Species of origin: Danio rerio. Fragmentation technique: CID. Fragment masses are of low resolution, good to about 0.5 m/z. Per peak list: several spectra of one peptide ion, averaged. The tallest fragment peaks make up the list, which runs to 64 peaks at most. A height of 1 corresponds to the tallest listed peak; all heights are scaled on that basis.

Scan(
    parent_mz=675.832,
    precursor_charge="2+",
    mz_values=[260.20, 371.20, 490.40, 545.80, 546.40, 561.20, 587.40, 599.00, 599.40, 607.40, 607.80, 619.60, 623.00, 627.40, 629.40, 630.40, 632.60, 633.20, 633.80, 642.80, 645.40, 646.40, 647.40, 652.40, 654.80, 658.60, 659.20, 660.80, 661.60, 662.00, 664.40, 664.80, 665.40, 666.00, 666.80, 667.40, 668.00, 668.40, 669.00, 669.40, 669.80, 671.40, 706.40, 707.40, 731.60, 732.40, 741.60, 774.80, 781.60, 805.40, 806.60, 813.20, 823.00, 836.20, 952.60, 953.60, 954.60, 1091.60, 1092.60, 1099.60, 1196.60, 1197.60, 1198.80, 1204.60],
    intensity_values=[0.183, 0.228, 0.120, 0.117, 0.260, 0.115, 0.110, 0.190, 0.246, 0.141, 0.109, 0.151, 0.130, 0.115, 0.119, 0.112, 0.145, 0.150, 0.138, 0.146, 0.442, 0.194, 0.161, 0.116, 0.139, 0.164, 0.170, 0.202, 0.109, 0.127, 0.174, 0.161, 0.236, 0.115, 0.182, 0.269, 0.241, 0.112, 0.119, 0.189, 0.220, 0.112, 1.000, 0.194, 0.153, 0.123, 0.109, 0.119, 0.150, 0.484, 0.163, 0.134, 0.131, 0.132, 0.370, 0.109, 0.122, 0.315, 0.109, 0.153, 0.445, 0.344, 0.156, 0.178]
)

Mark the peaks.
260.20: y2 +IK
490.40: y4 +DD
706.40: y6 +SE
805.40: y7 +V
952.60: y8 +F
1099.60: y9 +F
1196.60: y10 +P
599.00: y10²⁺
546.40: b5
645.40: b6 +V
1091.60: b10
1204.60: b11 +I
627.40: b6-H2O
371.20: a4
666.80: parent-H2O²⁺
646.40: b6+i
707.40: y6+i
806.60: y7+i
953.60: y8+i
1092.60: b10+i
1197.60: y10+i

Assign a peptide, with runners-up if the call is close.
GPPFFVSEDDIK
P(correct): 0.99

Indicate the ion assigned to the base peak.
What appears at m/z 706.40 is y6, namely the last 6 residues (SEDDIK), charge 1+.

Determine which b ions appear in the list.
b5, b6, b10 and b11.